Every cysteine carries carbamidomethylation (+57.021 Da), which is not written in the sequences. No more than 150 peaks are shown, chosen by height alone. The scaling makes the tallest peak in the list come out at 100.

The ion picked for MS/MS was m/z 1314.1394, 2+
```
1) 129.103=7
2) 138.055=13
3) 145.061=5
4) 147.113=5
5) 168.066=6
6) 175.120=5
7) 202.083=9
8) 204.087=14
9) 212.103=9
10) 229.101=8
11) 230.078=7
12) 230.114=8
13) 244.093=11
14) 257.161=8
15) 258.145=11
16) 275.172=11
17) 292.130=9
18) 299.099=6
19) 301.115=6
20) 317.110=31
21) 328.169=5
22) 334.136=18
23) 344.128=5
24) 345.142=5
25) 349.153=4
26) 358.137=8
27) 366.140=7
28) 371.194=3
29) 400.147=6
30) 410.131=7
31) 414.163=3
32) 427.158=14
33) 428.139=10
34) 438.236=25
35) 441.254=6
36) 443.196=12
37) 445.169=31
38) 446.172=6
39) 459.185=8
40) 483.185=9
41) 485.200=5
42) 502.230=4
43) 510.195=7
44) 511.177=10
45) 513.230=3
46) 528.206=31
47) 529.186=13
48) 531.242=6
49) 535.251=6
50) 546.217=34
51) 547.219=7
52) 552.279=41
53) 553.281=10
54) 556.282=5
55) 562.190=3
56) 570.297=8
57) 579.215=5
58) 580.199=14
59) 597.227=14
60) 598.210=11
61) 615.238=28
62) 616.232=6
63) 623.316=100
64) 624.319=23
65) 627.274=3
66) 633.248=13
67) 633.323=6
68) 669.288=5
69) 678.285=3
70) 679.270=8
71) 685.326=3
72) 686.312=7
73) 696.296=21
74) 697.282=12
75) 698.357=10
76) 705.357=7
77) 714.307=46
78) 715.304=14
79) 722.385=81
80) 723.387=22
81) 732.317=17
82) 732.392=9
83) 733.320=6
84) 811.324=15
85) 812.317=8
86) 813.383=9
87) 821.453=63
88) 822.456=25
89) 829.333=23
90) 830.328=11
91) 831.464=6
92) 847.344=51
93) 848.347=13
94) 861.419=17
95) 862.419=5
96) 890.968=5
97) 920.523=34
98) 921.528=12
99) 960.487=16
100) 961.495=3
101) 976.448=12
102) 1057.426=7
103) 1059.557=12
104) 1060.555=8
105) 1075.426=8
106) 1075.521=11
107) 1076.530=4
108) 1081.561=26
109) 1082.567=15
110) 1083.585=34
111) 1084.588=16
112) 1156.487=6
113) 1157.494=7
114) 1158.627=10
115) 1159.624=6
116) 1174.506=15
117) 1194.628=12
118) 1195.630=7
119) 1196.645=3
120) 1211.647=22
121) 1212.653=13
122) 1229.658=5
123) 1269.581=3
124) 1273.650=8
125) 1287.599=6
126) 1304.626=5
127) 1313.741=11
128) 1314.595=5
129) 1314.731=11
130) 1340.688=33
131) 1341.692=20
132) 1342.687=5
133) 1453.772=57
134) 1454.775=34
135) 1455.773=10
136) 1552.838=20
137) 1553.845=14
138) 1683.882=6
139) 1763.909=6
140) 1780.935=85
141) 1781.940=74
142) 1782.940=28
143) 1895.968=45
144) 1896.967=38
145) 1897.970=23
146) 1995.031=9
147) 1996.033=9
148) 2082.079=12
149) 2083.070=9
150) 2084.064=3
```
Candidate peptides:
  SGGDQTSVDPMVLEQYVVVANYQK (0.99)
Molecular formula: C114H179N29O40S | Backbone bonds with an ion: 22 of 23 | Measured neutral mass: 2626.264 Da | Order not fixed by the main ion series: S1-G2
Fragment matches: y_1 147.113; y_2 275.172; y_3 438.236; y_4 552.279; y_5 623.316; y_6 722.385; y_7 821.453; y_8 920.523; y_9 1083.585; y_10 1211.647; y_11 1340.688; y_12 1453.772; y_13 1552.838; y_14 1683.882; y_15 1780.935; y_15++ 890.968; y_16 1895.968; y_17 1995.031; y_18 2082.079; b_2 145.061; b_3 202.083; b_4 317.110; b_5 445.169; b_6 546.217; b_7 633.248; b_8 732.317; b_9 847.344; b_12 1174.506; b_13 1287.599; y_1-H2O 129.103; y_2-H2O 257.161; y_2-NH3 258.145; y_4-NH3 535.251; y_6-NH3 705.357; y_10-NH3 1194.628; y_15-NH3 1763.909; b_4-H2O 299.099; b_5-H2O 427.158; b_5-NH3 428.139; b_6-H2O 528.206; b_6-NH3 529.186; b_7-H2O 615.238; b_8-H2O 714.307; b_9-H2O 829.333; b_11-H2O 1057.426; b_12-H2O 1156.487; b_13-H2O 1269.581; int(QT-H2O) 212.103; int(PM) 229.101; int(GGD) 230.078; int(QT) 230.114; int(DQ) 244.093; int(QY) 292.130; int(GDQ) 301.115; int(PMV) 328.169; int(DPM) 344.128; int(DQT) 345.142; int(ANY) 349.153; int(GGDQ) 358.137; int(LEQ) 371.194; int(PMVL) 441.254; int(VDPM) 443.196; int(PMVLE) 570.297; int(PMVLEQ) 698.357; b_5 M+1 446.172; b_6 M+1 547.219; y_4 M+1 553.281; y_5 M+1 624.319; b_8-H2O M+1 715.304; y_6 M+1 723.387; b_8 M+1 733.320; y_7 M+1 822.456; b_9 M+1 848.347; y_8 M+1 921.528; y_9 M+1 1084.588; b_12-H2O M+1 1157.494; y_10-NH3 M+1 1195.630; y_10 M+1 1212.653; y_11 M+1 1341.692; y_11 M+2 1342.687; y_12 M+1 1454.775; y_12 M+2 1455.773; y_13 M+1 1553.845; y_15 M+1 1781.940; y_15 M+2 1782.940; y_16 M+1 1896.967; y_16 M+2 1897.970; y_17 M+1 1996.033; y_18 M+1 2083.070; y_18 M+2 2084.064

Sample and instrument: Sample origin: Homo sapiens. Sample details: material: bladder tissue; method: LC-MS/MS, Q Exactive HF. Proteolytic enzyme: trypsin. Fragmentation: HCD.